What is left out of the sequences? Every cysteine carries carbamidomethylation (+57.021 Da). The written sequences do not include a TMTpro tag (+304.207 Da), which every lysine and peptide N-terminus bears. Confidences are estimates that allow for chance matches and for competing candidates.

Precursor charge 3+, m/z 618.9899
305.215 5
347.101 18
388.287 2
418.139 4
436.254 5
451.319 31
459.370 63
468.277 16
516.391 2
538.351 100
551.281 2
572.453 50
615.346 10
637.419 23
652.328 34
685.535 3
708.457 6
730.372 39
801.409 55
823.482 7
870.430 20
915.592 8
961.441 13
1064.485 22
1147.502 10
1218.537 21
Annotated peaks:
- 451.319: y1+ +K
- 538.351: y2+ +S
- 637.419: y3+ +V
- 708.457: y4+ +A
- 823.482: y5+ +D
- 468.277: b1+ +Y
- 615.346: b2+ +F
- 730.372: b3+ +D
- 801.409: b4+ +A
- 961.441: b5+ +C
- 1147.502: b7+ +AD
- 1218.537: b8+ +A
- 347.101: int. DAC
- 418.139: int. DACA
- 305.215: whole tag
Matches:
1. YFDACADAVSK (confidence 0.99)
Molecular formula: C70[13C]14H129N15[15N]4O25S
Theoretical neutral mass: 1853.9479 Da
Precursor mass error: -0.0 ppm
Share of listed intensity explained: 63%
Bonds covered: 10 of 10
Protein: Ceramide transfer protein (CERT1, Q9Y5P4)
Position in protein: 181-191
Organism: Homo sapiens
Measured neutral mass: 1853.948 Da

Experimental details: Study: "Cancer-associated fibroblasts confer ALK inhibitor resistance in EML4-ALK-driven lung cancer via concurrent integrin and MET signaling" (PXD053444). The biological source of the sample is Homo sapiens. Sample details: run type: fraction series; extract: whole proteome (no phospho-enrichment); tmt channels: vehicle (DMSO) or ALK inhibitor (AL1), monoculture or coculture with fibroblasts, 4 replicates each; fraction: 14. Cleavage enzyme: trypsin. Spectra from Q Exactive.